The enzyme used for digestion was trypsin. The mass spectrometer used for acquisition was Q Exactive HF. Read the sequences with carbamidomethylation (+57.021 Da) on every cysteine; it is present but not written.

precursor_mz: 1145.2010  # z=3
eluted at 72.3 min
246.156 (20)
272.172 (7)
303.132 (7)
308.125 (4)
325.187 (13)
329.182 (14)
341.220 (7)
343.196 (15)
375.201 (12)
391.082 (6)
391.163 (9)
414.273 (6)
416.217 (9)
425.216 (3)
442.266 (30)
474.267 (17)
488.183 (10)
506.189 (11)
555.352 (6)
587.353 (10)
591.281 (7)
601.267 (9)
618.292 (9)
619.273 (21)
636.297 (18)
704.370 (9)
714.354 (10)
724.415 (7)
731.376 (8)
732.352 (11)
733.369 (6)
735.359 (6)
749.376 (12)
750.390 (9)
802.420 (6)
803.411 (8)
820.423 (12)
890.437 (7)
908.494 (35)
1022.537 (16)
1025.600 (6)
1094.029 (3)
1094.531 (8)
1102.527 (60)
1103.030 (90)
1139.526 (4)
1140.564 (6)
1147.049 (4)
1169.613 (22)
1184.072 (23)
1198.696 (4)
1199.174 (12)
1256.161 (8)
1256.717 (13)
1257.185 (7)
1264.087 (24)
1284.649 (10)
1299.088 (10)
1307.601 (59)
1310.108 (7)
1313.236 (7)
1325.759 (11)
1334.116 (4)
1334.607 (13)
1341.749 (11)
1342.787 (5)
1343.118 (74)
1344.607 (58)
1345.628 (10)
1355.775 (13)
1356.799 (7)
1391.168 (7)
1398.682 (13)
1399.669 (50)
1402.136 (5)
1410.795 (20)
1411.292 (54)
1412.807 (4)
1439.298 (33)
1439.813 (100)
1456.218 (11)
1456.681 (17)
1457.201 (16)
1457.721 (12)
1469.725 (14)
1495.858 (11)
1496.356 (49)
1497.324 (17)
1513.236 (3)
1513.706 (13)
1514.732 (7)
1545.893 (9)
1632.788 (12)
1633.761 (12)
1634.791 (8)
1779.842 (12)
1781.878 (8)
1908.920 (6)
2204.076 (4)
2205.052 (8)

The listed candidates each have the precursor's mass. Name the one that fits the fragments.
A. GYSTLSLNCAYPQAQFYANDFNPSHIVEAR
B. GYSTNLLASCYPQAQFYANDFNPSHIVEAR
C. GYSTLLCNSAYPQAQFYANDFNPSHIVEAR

GYSTNLLASCYPQAQFYANDFNPSHIVEAR, candidate B. How many b and y ions match? 21 for A, 28 for B and 21 for C.

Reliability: 99%
Fragment matches: {"246.156": "y2", "303.132": "STN internal", "308.125": "b3", "329.182": "TNL internal", "341.220": "NLL internal", "375.201": "y3", "391.163": "b4-H2O", "416.217": "STNL internal", "425.216": "PQAQ internal", "442.266": "TNLL internal", "474.267": "y4", "506.189": "b5-NH3", "587.353": "y5", "618.292": "b6-H2O", "619.273": "b6-NH3", "636.297": "b6", "724.415": "y6", "731.376": "b7-H2O", "732.352": "b7-NH3", "735.359": "y13++", "749.376": "b7", "802.420": "b8-H2O", "803.411": "b8-NH3", "820.423": "b8", "890.437": "y15++", "908.494": "y8", "1022.537": "y9", "1094.029": "y19-NH3++", "1094.531": "y19-NH3++ isotope", "1102.527": "y19++", "1103.030": "y19++ isotope", "1139.526": "precursor-NH3+++", "1169.613": "y10", "1184.072": "y20++", "1264.087": "y21++", "1284.649": "y11", "1299.088": "y22-NH3++", "1307.601": "y22++", "1334.116": "y23-H2O++", "1334.607": "y23-NH3++", "1343.118": "y23++", "1391.168": "y24-NH3++", "1398.682": "y12", "1399.669": "y24++", "1456.218": "y25++", "1469.725": "y13", "1513.236": "y26++", "1632.788": "y14", "1779.842": "y15", "2204.076": "y19"}